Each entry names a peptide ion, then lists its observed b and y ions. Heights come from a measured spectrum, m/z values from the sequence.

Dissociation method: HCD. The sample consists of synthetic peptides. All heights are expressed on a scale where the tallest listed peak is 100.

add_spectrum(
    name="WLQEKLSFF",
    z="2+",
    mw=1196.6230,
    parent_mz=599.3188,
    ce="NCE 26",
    ions={166.086: (28, "y1"), 300.171: (37, "b2"), 313.155: (19, "y2"), 400.187: (3, "y3"), 428.229: (8, "b3"), 443.245: (1, "b7 2+"), 449.737: (7, "y7 2+"), 506.279: (4, "y8 2+"), 513.271: (2, "y4"), 516.779: (6, "b8 2+"), 557.272: (5, "b4"), 641.366: (10, "y5"), 685.367: (3, "b5"), 770.408: (27, "y6"), 798.451: (8, "b6"), 885.483: (19, "b7"), 898.467: (100, "y7"), 1011.551: (30, "y8"), 1032.551: (16, "b8")}
)

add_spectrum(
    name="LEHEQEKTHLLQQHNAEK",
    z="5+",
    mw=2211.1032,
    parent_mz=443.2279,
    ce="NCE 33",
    ions={147.113: (100, "y1"), 243.134: (14, "b2"), 276.155: (12, "y2"), 299.651: (13, "y5 2+"), 347.193: (29, "y3"), 380.193: (27, "b3"), 406.551: (9, "y10 3+"), 427.709: (13, "y7 2+"), 461.235: (68, "y4"), 484.251: (26, "y8 2+"), 498.243: (12, "b8 2+"), 509.235: (8, "b4"), 566.773: (43, "b9 2+"), 598.294: (69, "y5"), 609.323: (26, "y10 2+"), 623.315: (14, "b10 2+"), 659.847: (10, "y11 2+"), 726.353: (31, "y6"), 854.411: (13, "y7"), 967.496: (12, "y8")}
)

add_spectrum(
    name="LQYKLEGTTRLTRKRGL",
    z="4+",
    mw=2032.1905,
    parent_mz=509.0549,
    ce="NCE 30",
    ions={132.102: (2, "y1"), 242.150: (12, "b2"), 420.262: (6, "y11 3+"), 500.970: (12, "y13 3+"), 543.669: (15, "y14 3+"), 598.023: (100, "y15 3+"), 634.706: (4, "b16 3+"), 640.709: (15, "y16 3+"), 694.410: (2, "y12 2+"), 750.952: (4, "y13 2+")}
)